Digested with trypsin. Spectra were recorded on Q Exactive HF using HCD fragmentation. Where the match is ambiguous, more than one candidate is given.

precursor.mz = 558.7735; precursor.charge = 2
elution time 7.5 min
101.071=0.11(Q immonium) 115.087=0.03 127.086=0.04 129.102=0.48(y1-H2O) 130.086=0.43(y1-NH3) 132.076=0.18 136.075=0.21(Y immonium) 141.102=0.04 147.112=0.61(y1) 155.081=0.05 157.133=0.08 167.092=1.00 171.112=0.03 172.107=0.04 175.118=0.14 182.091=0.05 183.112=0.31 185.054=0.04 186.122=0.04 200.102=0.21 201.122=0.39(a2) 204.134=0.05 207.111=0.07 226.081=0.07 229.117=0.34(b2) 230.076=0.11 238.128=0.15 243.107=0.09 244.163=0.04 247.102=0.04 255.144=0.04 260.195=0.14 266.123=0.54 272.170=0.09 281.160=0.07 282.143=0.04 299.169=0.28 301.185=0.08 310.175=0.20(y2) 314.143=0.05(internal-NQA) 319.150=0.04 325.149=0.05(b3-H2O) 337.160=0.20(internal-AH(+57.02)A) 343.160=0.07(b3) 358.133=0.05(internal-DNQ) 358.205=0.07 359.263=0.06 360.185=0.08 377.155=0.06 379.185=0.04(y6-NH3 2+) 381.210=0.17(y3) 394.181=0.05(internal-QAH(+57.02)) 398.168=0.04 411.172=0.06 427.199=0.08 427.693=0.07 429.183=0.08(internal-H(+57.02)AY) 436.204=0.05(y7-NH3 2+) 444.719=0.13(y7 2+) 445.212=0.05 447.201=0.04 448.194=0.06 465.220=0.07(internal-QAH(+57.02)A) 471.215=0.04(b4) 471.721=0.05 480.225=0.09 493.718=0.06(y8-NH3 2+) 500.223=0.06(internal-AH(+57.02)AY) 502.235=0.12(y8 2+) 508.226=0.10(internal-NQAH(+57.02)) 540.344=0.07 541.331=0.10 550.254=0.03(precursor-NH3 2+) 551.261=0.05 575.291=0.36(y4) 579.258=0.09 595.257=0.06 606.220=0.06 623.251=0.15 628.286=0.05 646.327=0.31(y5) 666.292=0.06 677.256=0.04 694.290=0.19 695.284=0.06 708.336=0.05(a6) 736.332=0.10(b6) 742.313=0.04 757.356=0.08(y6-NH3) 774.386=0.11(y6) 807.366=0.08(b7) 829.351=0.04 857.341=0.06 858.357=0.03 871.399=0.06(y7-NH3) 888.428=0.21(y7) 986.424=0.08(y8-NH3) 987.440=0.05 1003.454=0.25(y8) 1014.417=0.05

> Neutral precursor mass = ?
Applying (m/z − 1.00728) × 2 yields 1115.532 Da.

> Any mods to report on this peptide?
Yes - carbamidomethylation on H6.

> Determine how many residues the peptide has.
The peptide is 9 residues long.

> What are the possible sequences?
LDNQAH(+57.02)AYK 0.90

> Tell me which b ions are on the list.
b2, b3, b4, b6 and b7.

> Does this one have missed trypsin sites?
Count: 0.

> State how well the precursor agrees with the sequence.
Theory gives m/z 558.7753; the error is then -3.2 ppm.

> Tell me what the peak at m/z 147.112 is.
Ion: y1. m/z: 147.112. Corresponds to the last residue (K), charge 1+.